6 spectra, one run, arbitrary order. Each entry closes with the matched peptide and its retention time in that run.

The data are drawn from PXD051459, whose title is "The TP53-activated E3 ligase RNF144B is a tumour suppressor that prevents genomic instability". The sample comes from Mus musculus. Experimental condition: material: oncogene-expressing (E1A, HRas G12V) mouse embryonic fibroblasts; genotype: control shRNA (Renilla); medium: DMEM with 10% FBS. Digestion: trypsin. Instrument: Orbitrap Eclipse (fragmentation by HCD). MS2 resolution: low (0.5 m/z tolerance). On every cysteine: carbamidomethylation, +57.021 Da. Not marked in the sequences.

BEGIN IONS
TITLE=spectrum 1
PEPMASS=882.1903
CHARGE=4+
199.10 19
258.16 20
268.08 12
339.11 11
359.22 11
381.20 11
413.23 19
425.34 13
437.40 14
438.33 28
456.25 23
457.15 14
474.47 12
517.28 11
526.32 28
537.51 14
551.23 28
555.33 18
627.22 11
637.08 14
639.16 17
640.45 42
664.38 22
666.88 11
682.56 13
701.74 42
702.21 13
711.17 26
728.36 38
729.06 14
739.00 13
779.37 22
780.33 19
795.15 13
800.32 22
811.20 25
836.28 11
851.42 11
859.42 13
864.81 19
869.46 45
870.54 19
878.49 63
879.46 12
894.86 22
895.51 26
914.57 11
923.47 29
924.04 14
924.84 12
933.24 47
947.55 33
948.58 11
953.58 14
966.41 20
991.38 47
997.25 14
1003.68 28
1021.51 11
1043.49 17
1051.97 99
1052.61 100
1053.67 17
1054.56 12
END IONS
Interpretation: VVSIGVPVSELLDDPCGPAGSLTSVEFCGGTHLR (prob. 99%)
Marked peaks: b2 (199.10), a3 (258.16), b3-H2O (268.08), b4-H2O (381.20), y3 (425.34), b5-H2O (438.33), b5 (456.25), y8 2+ (474.47), y4 (526.32), b6 (555.33), y6 (640.45), y12 2+ (682.56), y20 3+ (701.74), y13 2+ (739.00), y7 (800.32), b17 2+ (869.46), y17 2+ (894.86), y18 2+ (923.47), y8 (947.55), y8 isotope (948.58), b19 2+ (953.58), y28 3+ (991.38), y19 2+ (1003.68), y20 2+ (1051.97)
Retention time: 92.0 min

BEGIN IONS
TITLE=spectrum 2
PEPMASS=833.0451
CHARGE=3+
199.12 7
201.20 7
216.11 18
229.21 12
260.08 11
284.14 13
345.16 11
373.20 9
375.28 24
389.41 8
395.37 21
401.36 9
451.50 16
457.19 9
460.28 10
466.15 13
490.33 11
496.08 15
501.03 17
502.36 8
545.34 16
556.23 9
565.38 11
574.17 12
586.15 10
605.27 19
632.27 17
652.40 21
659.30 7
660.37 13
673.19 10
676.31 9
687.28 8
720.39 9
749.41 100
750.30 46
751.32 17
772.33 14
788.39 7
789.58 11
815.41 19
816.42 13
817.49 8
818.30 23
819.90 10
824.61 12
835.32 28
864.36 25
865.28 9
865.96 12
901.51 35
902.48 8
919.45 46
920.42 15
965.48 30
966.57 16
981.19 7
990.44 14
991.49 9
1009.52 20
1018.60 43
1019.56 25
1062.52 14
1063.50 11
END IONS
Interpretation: REVCSWTVEGDVNTDPWAGYR (prob. 99%)
Marked peaks: y6 2+ (375.28), y3 (395.37), b7 2+ (460.28), y4 (466.15), b4 (545.34), b5 (632.27), y5 (652.40), b11 2+ (660.37), y6 (749.41), y6 isotope (750.30), b6 (818.30), y7 (864.36), y7 isotope (865.28), b7-H2O (901.51), b7-H2O isotope (902.48), b7 (919.45), b7 isotope (920.42), y8 (965.48), y8 isotope (966.57), b8 (1018.60), b8 isotope (1019.56), y9-NH3 (1062.52), y9-NH3 isotope (1063.50)
Retention time: 72.4 min

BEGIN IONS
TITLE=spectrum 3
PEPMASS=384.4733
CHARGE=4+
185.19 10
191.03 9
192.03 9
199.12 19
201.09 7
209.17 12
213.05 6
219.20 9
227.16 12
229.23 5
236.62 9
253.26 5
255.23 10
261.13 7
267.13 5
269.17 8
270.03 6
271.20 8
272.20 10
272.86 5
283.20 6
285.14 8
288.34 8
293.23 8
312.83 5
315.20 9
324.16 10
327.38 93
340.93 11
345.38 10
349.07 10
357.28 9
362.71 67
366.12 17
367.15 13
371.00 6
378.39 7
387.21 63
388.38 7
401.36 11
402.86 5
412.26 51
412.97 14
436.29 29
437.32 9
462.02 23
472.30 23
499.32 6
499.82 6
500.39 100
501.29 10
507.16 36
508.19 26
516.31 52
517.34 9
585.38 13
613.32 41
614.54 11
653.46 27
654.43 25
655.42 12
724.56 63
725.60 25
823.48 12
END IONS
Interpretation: DRDLLVVAHDLIR (prob. 99%)
Marked peaks: y3 2+ (201.09), y2-NH3 (271.20), b2 (272.20), y2 (288.34), y5 2+ (327.38), y6 2+ (362.71), b3 (387.21), b3 isotope (388.38), y3 (401.36), y7 2+ (412.26), y8 2+ (462.02), a4 (472.30), y4-NH3 (499.32), b4 (500.39), b4 isotope (501.29), y4 (516.31), y4 isotope (517.34), a5 (585.38), b5 (613.32), y5 (653.46), y6 (724.56), y6 isotope (725.60), y7 (823.48)
Retention time: 70.5 min

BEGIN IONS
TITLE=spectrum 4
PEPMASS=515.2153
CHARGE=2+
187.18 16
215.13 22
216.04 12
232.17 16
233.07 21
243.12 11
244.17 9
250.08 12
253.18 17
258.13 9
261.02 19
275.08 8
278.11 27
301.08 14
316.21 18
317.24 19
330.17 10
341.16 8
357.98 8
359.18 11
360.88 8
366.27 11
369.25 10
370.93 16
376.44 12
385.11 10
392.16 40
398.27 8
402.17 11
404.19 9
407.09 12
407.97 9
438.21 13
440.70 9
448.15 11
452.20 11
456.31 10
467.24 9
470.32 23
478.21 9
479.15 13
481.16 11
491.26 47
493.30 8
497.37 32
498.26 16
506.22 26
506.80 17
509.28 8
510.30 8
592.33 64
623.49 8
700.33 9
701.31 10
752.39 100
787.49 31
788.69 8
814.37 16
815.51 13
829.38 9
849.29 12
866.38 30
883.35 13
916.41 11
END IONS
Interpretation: YNCTVCGR (prob. 99%)
Marked peaks: y2-NH3 (215.13), y2 (232.17), a2 (250.08), b2-NH3 (261.02), b2 (278.11), y3 (392.16), b3 (438.21), y4 (491.26), parent-H2O 2+ (506.22), y5 (592.33), y6 (752.39), y7 (866.38)
Retention time: 14.8 min

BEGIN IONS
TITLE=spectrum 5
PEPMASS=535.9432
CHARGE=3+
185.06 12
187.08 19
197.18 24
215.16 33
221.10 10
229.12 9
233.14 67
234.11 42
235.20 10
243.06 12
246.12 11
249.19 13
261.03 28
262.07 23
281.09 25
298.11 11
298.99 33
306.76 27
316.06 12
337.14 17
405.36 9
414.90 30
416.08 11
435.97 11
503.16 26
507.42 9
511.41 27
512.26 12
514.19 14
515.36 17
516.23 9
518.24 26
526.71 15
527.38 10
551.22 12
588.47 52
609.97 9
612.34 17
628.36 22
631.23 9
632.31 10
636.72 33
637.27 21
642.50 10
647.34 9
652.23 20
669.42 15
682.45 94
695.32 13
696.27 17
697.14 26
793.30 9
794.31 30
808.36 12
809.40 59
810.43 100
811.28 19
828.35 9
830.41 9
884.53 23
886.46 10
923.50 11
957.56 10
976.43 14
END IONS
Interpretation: ELGMGPHGSAGPVQLR (prob. 99%)
Marked peaks: a2 (215.16), b2 (243.06), y10 2+ (511.41), y4 (515.36), y12 2+ (588.47), y5 (612.34), y6 (669.42), y14 2+ (682.45), y9 (884.53)
Retention time: 43.0 min

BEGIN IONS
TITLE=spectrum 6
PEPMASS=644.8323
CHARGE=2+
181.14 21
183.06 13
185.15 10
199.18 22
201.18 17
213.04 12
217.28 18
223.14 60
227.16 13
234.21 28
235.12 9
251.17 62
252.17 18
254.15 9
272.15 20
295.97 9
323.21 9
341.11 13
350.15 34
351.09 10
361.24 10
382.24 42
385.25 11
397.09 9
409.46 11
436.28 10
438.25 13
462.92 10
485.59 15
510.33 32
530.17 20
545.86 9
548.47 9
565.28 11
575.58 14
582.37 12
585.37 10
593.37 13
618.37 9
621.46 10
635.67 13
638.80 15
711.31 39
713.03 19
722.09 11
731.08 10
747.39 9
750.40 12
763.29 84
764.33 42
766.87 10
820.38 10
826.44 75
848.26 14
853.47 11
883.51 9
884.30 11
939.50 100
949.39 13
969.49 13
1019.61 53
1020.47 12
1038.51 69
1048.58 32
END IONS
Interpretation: SYVIDYYLPR (prob. 99%)
Marked peaks: a2 (223.14), b2 (251.17), y2-H2O (254.15), y2 (272.15), b3 (350.15), b3 isotope (351.09), y3 (385.25), parent-H2O 2+ (635.67), y5 (711.31), y6 (826.44), y7 (939.50), y8 (1038.51)
Retention time: 76.6 min